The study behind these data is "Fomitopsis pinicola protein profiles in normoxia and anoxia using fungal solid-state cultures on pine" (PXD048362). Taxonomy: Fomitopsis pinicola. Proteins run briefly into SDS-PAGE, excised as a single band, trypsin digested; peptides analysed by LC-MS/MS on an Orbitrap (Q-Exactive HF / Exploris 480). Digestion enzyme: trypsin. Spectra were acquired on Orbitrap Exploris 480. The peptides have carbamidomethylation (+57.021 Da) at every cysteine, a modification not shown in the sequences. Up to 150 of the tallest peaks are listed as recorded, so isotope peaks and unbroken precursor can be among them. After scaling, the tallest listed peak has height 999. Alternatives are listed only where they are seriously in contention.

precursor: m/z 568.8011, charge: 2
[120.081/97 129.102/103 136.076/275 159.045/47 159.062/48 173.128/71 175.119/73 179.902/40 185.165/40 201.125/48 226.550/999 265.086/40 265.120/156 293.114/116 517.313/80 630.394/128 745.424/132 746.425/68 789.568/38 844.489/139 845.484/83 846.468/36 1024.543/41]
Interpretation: YEVDIGTAIR [99%]
Elemental formula: C50H81N13O17
Monoisotopic mass: 1135.5873 Da
Precursor error: +0.3 ppm
Matched intensity: 40%
Bonds covered: 5 of 9
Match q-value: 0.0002
Observed mass: 1135.588 Da
Order not fixed by the main ion series: Y1-E2, G6-I9
Matched peaks:
- 136.076: immonium Y
- 175.119: y1
- 265.120: a2
- 293.114: b2
- 517.313: y5
- 630.394: y6
- 745.424: y7
- 746.425: y7 13C
- 844.489: y8